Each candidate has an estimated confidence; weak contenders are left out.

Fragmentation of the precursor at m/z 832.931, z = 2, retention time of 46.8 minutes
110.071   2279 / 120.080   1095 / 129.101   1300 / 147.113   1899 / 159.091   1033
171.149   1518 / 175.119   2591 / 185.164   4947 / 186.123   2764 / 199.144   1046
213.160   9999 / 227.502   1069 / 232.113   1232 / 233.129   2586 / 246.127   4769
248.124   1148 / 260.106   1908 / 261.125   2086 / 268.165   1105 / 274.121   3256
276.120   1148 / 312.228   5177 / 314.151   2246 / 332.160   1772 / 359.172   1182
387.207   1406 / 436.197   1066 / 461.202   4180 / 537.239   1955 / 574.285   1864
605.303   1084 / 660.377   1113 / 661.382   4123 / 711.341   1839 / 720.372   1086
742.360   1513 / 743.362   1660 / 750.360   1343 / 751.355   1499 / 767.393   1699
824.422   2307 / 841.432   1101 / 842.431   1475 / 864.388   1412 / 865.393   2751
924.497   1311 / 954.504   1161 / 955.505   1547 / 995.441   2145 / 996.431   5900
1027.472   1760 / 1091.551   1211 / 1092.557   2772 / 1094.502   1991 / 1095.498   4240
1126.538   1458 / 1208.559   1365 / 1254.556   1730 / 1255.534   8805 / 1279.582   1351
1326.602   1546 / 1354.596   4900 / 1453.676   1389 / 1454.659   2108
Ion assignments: Imm-H (110.071), Imm-F (120.080), y1-H2O (129.101), y1 (147.113), Imm-W (159.091), a2 (233.129), b2 (261.125), b3-H2O (314.151), b3 (332.160), b4 (461.202), b5 (574.285), y5 (605.303), b6 (711.341), y6 (742.360), b13-NH3++ (751.355), b7 (824.422), y7 (841.432), y8 (954.504)
Possible sequences:
- [Delta:H(2)C(2)]-FSAELHLVHWNSAK (prob. 85%)
Modified residues: an acetaldehyde adduct on the N-terminus
Intensity explained: 22%
Order not shown by the fragments: F1-S2, W10-A13

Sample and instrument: Sample: Bos taurus. The study follows how the rumen epithelium of dairy calves changes in protein make-up from birth to after weaning. Male Holstein calves were sampled at day 0, 30, 60 and 90 of age, five per age. Their rumen epithelium was profiled by label-free shotgun proteomics. Recorded for this sample: strain: Holstein; material: rumen epithelium. Proteins were digested with trypsin. Mass spectrometer Q Exactive HF, fragmentation HCD.